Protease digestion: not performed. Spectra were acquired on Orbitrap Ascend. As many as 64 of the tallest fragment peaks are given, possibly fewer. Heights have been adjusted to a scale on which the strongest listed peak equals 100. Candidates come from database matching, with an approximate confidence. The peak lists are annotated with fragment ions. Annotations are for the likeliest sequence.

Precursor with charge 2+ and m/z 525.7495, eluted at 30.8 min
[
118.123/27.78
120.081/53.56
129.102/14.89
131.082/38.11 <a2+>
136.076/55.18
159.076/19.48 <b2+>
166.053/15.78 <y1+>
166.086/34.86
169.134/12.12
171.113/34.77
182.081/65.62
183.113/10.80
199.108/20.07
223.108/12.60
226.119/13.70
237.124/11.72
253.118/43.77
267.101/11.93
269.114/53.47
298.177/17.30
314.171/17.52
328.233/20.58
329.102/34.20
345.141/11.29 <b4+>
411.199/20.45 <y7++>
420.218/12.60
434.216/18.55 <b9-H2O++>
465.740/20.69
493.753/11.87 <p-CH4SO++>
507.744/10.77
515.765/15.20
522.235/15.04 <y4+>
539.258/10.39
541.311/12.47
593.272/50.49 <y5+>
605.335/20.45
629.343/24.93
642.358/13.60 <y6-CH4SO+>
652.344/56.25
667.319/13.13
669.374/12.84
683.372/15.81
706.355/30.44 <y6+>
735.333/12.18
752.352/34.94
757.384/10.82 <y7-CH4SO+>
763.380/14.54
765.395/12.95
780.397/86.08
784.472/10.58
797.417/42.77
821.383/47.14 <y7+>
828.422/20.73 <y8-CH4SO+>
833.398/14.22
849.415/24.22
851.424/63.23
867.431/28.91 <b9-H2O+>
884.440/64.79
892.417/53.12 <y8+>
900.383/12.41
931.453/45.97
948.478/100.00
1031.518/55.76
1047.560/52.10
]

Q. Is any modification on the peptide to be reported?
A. Yes, this peptide has oxidation on M10.

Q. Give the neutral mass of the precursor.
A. M = (m/z − 1.00728) × 2 = 1049.484 Da.

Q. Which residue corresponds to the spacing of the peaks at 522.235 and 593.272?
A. Delta = 71.037; match: alanine (A) (residue mass 71.037).

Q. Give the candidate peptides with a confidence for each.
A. SAADIARAEM[Oxidation]
Match confidence: 0.99
Not ruled out: none
Looks chimeric with: TPVKQENSF (2+), giving 166.086 = y1+ | 199.108 = b2+ | 253.118 = y2+ | 298.177 = b3+ | 683.372 = b6+ | 797.417 = b7+ | 851.424 = y7+ | 948.478 = y8+